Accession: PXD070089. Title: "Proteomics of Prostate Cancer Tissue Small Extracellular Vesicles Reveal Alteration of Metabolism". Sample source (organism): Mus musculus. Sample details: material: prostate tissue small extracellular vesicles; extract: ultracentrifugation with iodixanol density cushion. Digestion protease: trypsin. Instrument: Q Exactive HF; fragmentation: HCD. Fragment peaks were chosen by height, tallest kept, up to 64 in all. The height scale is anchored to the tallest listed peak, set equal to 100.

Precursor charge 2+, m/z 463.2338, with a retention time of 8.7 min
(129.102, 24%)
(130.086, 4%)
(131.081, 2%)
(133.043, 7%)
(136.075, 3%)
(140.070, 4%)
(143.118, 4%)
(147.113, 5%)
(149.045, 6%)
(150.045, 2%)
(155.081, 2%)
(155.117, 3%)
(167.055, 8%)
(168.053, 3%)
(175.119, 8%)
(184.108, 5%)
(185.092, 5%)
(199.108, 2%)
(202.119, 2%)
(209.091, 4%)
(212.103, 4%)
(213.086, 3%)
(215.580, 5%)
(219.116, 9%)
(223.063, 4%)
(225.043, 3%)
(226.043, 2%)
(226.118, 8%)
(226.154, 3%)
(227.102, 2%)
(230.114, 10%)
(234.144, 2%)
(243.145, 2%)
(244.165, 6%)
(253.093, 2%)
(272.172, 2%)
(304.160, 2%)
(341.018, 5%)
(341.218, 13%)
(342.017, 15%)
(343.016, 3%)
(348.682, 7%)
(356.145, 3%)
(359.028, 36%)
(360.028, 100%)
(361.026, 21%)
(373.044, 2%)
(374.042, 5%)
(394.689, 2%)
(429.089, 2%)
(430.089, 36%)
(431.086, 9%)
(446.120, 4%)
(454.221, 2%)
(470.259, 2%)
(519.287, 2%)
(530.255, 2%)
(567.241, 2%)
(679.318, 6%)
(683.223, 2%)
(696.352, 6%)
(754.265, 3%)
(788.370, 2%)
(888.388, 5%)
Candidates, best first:
- QTPEEPPK, probability 0.90
Precursor error: -2.4 ppm
Explained intensity: 19%
Protein: Myosin-binding protein C, fast-type (Mybpc2, Q5XKE0)
Precursor neutral mass: 924.453 Da
Residues the ladder does not order: Q1-T2, P3-E4
Labelled peaks: 129.102 (y1-H2O+); 130.086 (y1-NH3+); 147.113 (y1+); 202.119 (a2+); 212.103 (b2-H2O+); 213.086 (b2-NH3+); 226.154 (y2-H2O+); 230.114 (b2+); 244.165 (y2+); 341.218 (y3+); 348.682 (y6++); 470.259 (y4+); 567.241 (b5-H2O+); 696.352 (y6+)